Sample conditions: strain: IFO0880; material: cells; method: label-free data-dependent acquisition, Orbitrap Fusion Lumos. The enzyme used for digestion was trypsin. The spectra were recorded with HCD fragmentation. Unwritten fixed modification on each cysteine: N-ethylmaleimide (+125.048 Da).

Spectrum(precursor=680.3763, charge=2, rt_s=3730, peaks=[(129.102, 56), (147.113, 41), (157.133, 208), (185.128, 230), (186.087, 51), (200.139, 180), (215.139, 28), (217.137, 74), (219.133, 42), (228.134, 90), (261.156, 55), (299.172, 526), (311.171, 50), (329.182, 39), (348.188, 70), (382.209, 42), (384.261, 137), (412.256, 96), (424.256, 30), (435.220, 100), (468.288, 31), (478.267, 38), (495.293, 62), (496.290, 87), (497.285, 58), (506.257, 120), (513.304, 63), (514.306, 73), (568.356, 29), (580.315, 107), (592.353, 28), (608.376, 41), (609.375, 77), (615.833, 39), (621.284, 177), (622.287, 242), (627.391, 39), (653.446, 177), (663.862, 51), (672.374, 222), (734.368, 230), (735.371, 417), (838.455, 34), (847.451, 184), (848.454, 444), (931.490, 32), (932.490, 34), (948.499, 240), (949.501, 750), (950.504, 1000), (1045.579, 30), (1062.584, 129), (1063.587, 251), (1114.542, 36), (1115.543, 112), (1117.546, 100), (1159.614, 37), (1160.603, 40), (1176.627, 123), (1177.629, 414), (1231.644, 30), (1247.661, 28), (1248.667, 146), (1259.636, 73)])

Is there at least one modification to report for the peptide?
No, there is none to report.

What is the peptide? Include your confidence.
LANLTLLDASSNK
Assignment confidence: almost certain, 99%
Lower-ranked matches: none

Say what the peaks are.
- y1, 147.113
- y2, 261.156
- y3, 348.188
- y4, 435.220
- y5, 506.257
- y6, 621.284
- y7, 734.368
- y8, 847.451
- y9, 948.499
- b2, 185.128
- b3, 299.172
- b4, 412.256
- b5, 513.304
- y1-H2O, 129.102
- b5-H2O, 495.293
- b6-H2O, 608.376
- a2, 157.133
- a4, 384.261
- int. NLT-H2O, 311.171
- int. NLT, 329.182